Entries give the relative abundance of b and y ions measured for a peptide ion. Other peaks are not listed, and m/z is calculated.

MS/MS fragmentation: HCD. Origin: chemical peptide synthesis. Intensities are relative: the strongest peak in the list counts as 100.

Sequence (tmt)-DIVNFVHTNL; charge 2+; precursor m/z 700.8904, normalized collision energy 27
345.1971	4	b(1)
347.1925	9	y(3)
458.2812	4	b(2)
484.2514	49	y(4)
527.7978	97	b(7)^2+
557.3496	6	b(3)
578.3217	100	b(8)^2+
583.3198	5	y(5)
635.3431	60	b(9)^2+
671.3926	14	b(4)
730.3882	3	y(6)
818.4610	30	b(5)
844.4312	2	y(7)
917.5294	74	b(6)
943.4996	1	y(8)
1054.5883	9	b(7)
1056.5836	2	y(9)

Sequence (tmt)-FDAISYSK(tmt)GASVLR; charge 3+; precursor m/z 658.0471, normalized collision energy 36
175.1190	100	y(1)
377.2386	22	b(1)
492.2656	67	b(2)
563.3027	33	b(3)
602.3621	11	y(6)
648.8773	22	y(10)^2+
676.3867	22	b(4)
685.8896	11	b(8)^2+
740.9379	56	y(12)^2+
749.9189	11	b(10)^2+
763.4188	11	b(5)
793.4349	33	b(11)^2+
798.4514	22	y(13)^2+
842.9692	22	b(12)^2+
899.5112	22	b(13)^2+

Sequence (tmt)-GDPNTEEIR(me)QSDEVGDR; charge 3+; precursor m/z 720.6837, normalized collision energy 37
175.1190	62	y(1)
287.1917	5	b(1)
290.1459	2	y(2)
347.1674	6	y(3)
402.2186	100	b(2)
446.2358	19	y(4)
499.2714	3	b(3)
575.2784	34	y(5)
594.8020	42	y(10)^2+
613.3143	15	b(4)
628.3276	6	b(9)^2+
659.3233	9	y(11)^2+
690.3053	5	y(6)
692.3569	1	b(10)^2+
714.3620	7	b(5)
723.8446	2	y(12)^2+
774.3685	2	y(13)^2+
777.3373	12	y(7)
793.3864	37	b(12)^2+
843.4046	11	b(6)
857.9077	22	b(13)^2+
879.9163	72	y(15)^2+
905.3959	14	y(8)
907.4419	5	b(14)^2+
935.9526	3	b(15)^2+
937.4297	1	y(16)^2+
972.4471	21	b(7)
993.4661	22	b(16)^2+
1085.5312	4	b(8)

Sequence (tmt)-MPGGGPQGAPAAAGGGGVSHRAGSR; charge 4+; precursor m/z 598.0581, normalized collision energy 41
175.1190	11	y(1)
319.1725	2	y(3)
361.2107	22	b(1)
390.2096	7	y(4)
469.9115	2	y(16)^3+
492.2601	2	y(10)^2+
515.2849	8	b(3)
520.7709	4	y(11)^2+
549.2816	22	y(12)^2+
572.3064	18	b(4)
584.8001	20	y(13)^2+
620.3187	29	y(14)^2+
629.3278	100	b(5)
655.8372	25	y(15)^2+
683.3696	2	y(6)
704.3636	77	y(16)^2+
739.8822	3	y(17)^2+
768.3929	11	y(18)^2+
770.4016	2	y(7)
832.4222	2	y(19)^2+
854.4392	4	b(7)
909.4594	1	y(21)^2+
911.4606	10	b(8)
966.4808	2	y(23)^2+
982.4977	7	b(9)
983.5129	4	y(10)
1097.5559	3	y(12)
1150.5876	1	b(11)
1168.5930	1	y(13)